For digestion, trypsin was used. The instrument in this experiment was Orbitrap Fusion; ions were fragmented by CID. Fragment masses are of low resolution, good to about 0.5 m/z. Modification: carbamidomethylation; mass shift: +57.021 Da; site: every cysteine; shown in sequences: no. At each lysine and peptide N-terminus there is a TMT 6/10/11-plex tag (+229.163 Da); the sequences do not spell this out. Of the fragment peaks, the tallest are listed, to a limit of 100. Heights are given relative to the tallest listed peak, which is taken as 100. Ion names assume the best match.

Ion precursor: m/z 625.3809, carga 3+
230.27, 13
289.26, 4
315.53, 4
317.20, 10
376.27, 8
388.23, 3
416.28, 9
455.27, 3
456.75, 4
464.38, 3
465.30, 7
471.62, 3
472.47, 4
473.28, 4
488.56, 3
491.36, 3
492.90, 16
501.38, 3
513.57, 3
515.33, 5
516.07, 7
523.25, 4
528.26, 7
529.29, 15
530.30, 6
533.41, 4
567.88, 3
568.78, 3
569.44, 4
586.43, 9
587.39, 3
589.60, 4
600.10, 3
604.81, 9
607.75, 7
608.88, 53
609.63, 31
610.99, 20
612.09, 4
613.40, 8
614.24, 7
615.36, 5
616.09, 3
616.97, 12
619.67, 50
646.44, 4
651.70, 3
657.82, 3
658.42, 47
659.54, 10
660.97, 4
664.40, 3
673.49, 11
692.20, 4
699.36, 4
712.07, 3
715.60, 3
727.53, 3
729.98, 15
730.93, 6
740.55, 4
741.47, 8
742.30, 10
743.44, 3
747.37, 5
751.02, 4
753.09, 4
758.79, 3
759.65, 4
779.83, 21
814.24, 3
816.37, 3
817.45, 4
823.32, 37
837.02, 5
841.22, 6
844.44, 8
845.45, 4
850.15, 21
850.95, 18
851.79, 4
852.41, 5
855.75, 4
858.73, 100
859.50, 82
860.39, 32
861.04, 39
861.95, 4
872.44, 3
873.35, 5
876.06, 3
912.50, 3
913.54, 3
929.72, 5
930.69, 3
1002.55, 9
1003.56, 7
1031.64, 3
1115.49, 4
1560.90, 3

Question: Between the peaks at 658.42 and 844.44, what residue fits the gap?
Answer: The spacing of 186.02 matches tryptophan (W), whose residue mass is 186.08.

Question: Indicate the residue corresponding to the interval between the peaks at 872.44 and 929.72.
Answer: Between the peaks lies a gap of 57.28, matching glycine (G), for which the residue mass is 57.02.

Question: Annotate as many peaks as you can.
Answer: 289.26 a1, 317.20 b1, 388.23 a2, 416.28 b2, 473.28 b6^2, 492.90 b7-18^2, 501.38 a3, 516.07 y7^2, 529.29 b3, 530.30 b3 M+1, 608.88 y8^2, 619.67 precursor-18^3, 646.44 y3, 658.42 b4, 659.54 b4 M+1, 673.49 y9^2, 729.98 y10^2, 741.47 y4-18, 759.65 y4, 779.83 y11^2, 844.44 b5, 845.45 b5 M+1, 872.44 y5, 929.72 y6, 930.69 y6 M+1, 1002.55 b7, 1003.56 b7 M+1, 1115.49 b8

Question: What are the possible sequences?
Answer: SVLEWTGLLNKR (confidence 0.99)

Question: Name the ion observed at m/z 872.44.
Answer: At m/z 872.44: y5, corresponding to the last 5 residues (LLNKR), charge 1+.